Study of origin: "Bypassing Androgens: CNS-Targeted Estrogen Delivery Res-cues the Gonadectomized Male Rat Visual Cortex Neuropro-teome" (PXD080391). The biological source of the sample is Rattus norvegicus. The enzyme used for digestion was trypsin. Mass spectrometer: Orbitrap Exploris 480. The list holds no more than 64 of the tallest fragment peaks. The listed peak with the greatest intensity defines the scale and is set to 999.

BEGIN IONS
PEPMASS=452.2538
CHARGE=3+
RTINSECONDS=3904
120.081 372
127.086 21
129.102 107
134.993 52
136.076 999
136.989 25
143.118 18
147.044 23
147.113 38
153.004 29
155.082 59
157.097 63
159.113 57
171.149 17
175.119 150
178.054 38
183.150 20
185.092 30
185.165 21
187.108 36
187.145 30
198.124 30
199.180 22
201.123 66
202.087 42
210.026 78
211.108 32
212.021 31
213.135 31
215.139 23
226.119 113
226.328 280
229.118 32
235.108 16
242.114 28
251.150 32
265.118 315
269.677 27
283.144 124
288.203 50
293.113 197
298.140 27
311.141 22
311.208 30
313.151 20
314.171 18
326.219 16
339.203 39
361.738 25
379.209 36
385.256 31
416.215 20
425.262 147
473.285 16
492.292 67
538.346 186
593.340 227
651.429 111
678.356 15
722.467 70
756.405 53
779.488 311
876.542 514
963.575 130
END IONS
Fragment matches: Imm-Y = 136.076; y(8) = 876.542; a(2) = 265.118; y(7) = 779.488; b(2) = 293.113; y(4) = 538.346; y(1) = 175.119; y(3) = 425.262; y(9) = 963.575; int PGA = 226.119; y(5) = 651.429; y(6) = 722.467; int EV-CO = 201.123; int SP-CO = 157.097; int PG = 155.082; int VS-CO = 159.113; y(2) = 288.203; int PGAL = 339.203; int VS = 187.108; int EV-H2O = 211.108; int LH = 251.150; int EV = 229.118; y(3)++ = 213.135; int SP = 185.092; int SPG = 242.114; y(4)++ = 269.677; y(6)++ = 361.738; int PG-CO = 127.086; int SPGA = 313.151; y(9)-H2O++ = 473.285; y(5)++ = 326.219
Peptide call: YEVSPGALLHLR
Probability: 99%
Modifications: none
Chemical formula: C62H99N17O17
Calculated mass: 1353.7405 Da
Precursor mass error: -0.7 ppm
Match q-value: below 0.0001
Protein's organism: Rattus norvegicus
Residues whose order the peaks leave open: Y1-E2
Likely co-fragmented peptide: FYTLFGR/2 at m/z 452.24, with b(2) = 311.141; y(3) = 379.209; y(4) = 492.292; y(5) = 593.340; y(6) = 756.405